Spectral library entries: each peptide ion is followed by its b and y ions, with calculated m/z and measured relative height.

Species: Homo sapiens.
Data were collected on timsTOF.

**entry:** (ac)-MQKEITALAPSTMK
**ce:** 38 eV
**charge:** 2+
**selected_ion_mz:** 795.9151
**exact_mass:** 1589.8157
m/e, Intensity, assignment
379.201, 0.24, y_3
430.212, 0.69, b_3
559.254, 0.59, b_4
563.286, 0.78, y_5
634.323, 0.63, y_6
672.339, 0.28, b_5
747.407, 0.63, y_7
773.386, 0.27, b_6
818.444, 0.51, y_8
844.423, 1.00, b_7
919.492, 0.55, y_9
957.507, 0.40, b_8
1028.545, 0.27, b_9
1032.576, 0.29, y_10
1161.618, 0.19, y_11
1444.717, 0.13, b_13
//

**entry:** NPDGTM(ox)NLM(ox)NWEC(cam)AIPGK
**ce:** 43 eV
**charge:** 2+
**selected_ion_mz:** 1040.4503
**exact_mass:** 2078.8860
m/e, Intensity, assignment
301.187, 1.00, y_3
414.271, 0.96, y_4
485.308, 0.69, y_5
645.339, 0.43, y_6
774.381, 0.48, y_7
1221.539, 0.51, y_10
//

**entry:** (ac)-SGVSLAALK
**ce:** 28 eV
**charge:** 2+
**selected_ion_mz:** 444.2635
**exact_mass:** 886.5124
m/e, Intensity, assignment
260.197, 0.18, y_2
286.140, 0.24, b_3
331.234, 0.43, y_3
373.172, 0.19, b_4
402.271, 0.36, y_4
515.355, 0.24, y_5
602.387, 1.00, y_6
//

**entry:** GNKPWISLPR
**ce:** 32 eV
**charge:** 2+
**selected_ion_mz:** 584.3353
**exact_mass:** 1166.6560
m/e, Intensity, assignment
272.172, 0.05, y_2
385.256, 0.05, y_3
397.219, 0.11, b_4
472.288, 0.07, y_4
583.299, 0.07, b_5
585.372, 0.05, y_5
696.383, 0.05, b_6
771.451, 0.14, y_6
783.415, 0.03, b_7
868.504, 1.00, y_7
896.499, 0.05, b_8
993.552, 0.03, b_9
996.599, 0.05, y_8
//

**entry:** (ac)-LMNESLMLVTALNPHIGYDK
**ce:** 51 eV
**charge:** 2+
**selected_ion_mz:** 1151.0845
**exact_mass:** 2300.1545
m/e, Intensity, assignment
401.185, 0.45, b_3
482.225, 0.33, y_4
530.228, 0.49, b_4
617.260, 0.35, b_5
732.367, 0.26, y_6
829.420, 0.31, y_7
861.384, 0.31, b_7
943.463, 0.44, y_8
974.469, 0.48, b_8
1228.632, 0.63, y_11
1327.700, 1.00, y_12
1358.706, 0.53, b_12
1571.825, 0.19, y_14
//

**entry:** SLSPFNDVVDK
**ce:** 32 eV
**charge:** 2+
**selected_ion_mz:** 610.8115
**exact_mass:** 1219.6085
m/e, Intensity, assignment
147.113, 0.11, y_1
201.123, 0.76, b_2
262.140, 0.40, y_2
288.155, 0.42, b_3
361.208, 0.46, y_3
646.320, 0.37, b_6
689.346, 0.42, y_6
836.415, 0.31, y_7
860.415, 0.48, b_8
933.468, 1.00, y_8
959.483, 0.57, b_9
1020.500, 0.57, y_9
//

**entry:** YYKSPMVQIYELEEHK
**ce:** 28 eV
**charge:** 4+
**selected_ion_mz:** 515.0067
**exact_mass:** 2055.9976
m/e, Intensity, assignment
328.174, 1.00, y_5++
413.214, 0.54, y_3
542.257, 0.52, y_4
637.318, 0.28, b_10++
639.314, 0.23, b_5
709.853, 0.48, y_11++
758.379, 0.64, y_12++
758.381, 0.39, b_12++
//

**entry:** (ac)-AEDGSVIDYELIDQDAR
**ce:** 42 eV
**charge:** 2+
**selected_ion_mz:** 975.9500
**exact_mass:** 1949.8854
m/e, Intensity, assignment
243.098, 0.37, b_2
358.124, 0.31, b_3
361.183, 0.24, y_3
415.146, 0.50, b_4
489.242, 0.22, y_4
502.178, 0.51, b_5
601.246, 0.43, b_6
604.269, 1.00, y_5
714.330, 0.64, b_7
717.353, 0.61, y_6
829.357, 0.13, b_8
830.437, 0.68, y_7
959.479, 0.36, y_8
992.421, 0.21, b_9
1121.463, 0.41, b_10
1122.543, 0.28, y_9
1234.547, 0.24, b_11
1237.570, 0.18, y_10
1347.631, 0.16, b_12
1350.654, 0.30, y_11
1449.722, 0.25, y_12
1462.658, 0.14, b_13
1536.754, 0.19, y_13
//

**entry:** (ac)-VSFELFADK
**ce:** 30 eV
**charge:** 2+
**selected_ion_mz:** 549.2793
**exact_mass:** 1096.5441
m/e, Intensity, assignment
229.118, 1.00, b_2
262.140, 0.38, y_2
333.177, 0.36, y_3
480.245, 0.25, y_4
505.229, 0.17, b_4
593.329, 0.50, y_5
618.313, 0.29, b_5
722.372, 0.48, y_6
869.440, 0.51, y_7
956.472, 0.26, y_8
//

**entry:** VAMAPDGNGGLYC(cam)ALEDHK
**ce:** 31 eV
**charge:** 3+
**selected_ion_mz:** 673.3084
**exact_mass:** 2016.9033
m/e, Intensity, assignment
302.153, 0.36, b_3
356.685, 0.59, y_6++
373.190, 1.00, b_4
528.241, 0.39, y_4
585.270, 0.36, b_6
631.795, 0.23, y_11++
712.362, 0.18, y_6
717.328, 0.52, y_13++
756.334, 0.31, b_8
823.367, 0.75, y_15++
872.393, 0.18, y_7
936.406, 0.32, b_18++
1035.456, 0.38, y_8
1262.583, 0.17, y_11
//